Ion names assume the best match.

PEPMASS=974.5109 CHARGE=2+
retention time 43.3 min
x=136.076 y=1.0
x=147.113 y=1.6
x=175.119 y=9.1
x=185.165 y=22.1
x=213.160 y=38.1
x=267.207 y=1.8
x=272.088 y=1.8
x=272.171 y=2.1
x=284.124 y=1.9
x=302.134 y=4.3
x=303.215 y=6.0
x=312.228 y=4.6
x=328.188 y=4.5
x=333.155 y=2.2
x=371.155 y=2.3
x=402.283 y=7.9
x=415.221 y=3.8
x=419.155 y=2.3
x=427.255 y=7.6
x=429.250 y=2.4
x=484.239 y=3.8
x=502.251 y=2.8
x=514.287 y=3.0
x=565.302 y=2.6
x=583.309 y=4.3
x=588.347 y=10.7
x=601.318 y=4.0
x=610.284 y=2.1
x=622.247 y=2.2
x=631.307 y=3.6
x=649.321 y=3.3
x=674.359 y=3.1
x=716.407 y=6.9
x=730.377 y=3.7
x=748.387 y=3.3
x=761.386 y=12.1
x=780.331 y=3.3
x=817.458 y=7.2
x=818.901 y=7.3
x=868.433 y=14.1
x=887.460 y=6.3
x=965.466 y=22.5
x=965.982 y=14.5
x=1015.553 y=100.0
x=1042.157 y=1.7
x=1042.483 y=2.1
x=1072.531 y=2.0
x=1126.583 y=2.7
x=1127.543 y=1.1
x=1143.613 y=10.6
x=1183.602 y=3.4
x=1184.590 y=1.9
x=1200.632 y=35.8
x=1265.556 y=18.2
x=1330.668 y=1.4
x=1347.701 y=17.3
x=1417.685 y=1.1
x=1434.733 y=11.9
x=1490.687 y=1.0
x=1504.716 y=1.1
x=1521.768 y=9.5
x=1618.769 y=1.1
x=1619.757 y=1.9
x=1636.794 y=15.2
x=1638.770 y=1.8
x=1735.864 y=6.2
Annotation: 147.113 = y1 +K; 303.215 = y2 +R; 402.283 = y3 +V; 588.347 = y5 +GE; 716.407 = y6 +Q; 817.458 = y7 +T; 1015.553 = y9 +PT; 1143.613 = y10 +Q; 1200.632 = y11 +G; 1347.701 = y12 +F; 674.359 = y12^2; 1434.733 = y13 +S; 1521.768 = y14 +S; 761.386 = y14^2; 1636.794 = y15 +D; 818.901 = y15^2; 1735.864 = y16 +V; 868.433 = y16^2; 213.160 = b2 +VL; 312.228 = b3 +V; 427.255 = b4 +D; 514.287 = b5 +S; 601.318 = b6 +S; 748.387 = b7 +F; 1417.685 = b14; 1126.583 = y10-NH3; 1183.602 = y11-NH3; 1330.668 = y12-NH3; 1618.769 = y15-H2O; 1619.757 = y15-NH3; 583.309 = b6-H2O; 730.377 = b7-H2O; 185.165 = a2; 284.124 = internal-VDS-H2O; 302.134 = internal-VDS; 328.188 = internal-LVD; 333.155 = internal-FGQ; 415.221 = internal-LVDS
Best match: VLVDSSFGQPTTQGEVRK (confident, 99%)
Chemical formula: C84H138N24O29; Calculated monoisotopic mass: 1947.0062 Da; Mass error: +0.6 ppm; Share of listed intensity explained: 77%; Cleavages seen: 15 of 17; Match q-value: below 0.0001; Organism: Mus musculus; Order taken from the database: V1-L2, P10-T11

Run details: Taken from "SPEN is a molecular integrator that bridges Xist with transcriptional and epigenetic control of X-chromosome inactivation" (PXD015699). Sample: Mus musculus. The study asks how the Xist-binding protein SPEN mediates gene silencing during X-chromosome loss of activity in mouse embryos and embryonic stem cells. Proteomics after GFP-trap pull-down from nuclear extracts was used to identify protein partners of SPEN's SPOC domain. Experimental condition: material: nuclear extract; extract: GFP-trap immunoprecipitate. Peptides were produced with trypsin as the protease. Acquisition details: instrument Q Exactive HF-X, fragmentation HCD.